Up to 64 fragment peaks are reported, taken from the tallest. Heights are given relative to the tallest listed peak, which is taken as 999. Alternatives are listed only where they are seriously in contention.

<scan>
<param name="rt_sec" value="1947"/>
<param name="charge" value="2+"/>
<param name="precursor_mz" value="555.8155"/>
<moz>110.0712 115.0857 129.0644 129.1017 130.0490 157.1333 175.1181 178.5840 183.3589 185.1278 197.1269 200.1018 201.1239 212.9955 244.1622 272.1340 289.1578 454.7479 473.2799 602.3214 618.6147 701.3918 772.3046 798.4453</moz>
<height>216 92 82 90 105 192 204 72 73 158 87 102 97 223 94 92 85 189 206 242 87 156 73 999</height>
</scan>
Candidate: LAQPVEAINR
Confidence in the match: very strong
Alternatives: none
Modifications: none
Formula: C48H83N15O15
Error: -2.6 ppm
Bonds covered: 7 of 9
Stretches of unproven order: L1-A2, A7-I8
Fragment ions: 798.4453 = y7, 602.3214 = y5, 473.2799 = y4, 175.1181 = y1, 157.1333 = a2, 454.7479 = y8-H2O++, 185.1278 = b2, 701.3918 = y6, 200.1018 = internal AQ, 272.1340 = y2-NH3, 197.1269 = internal PV, 289.1578 = y2

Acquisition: The study compares protein extraction methods for metaproteomics of reclaimed water biofilms. Six methods (B-PER, RIPA, PreOmics, SDS, AllPrep, Urea) were tested on a mixed culture of four bacteria, and the best four were then applied to non-chlorinated and chlorinated treated wastewater effluent biofilms. Lysis at 99 °C in method-specific buffer, TCA precipitation, acetone washes, urea resuspension, FASP trypsin digestion, C18 desalting; nanoLC on PepMap C18 (98 min gradient), Q Exactive HF, DDA top-20 HCD. Proteolysis was carried out with trypsin. Which instrument? Q Exactive HF.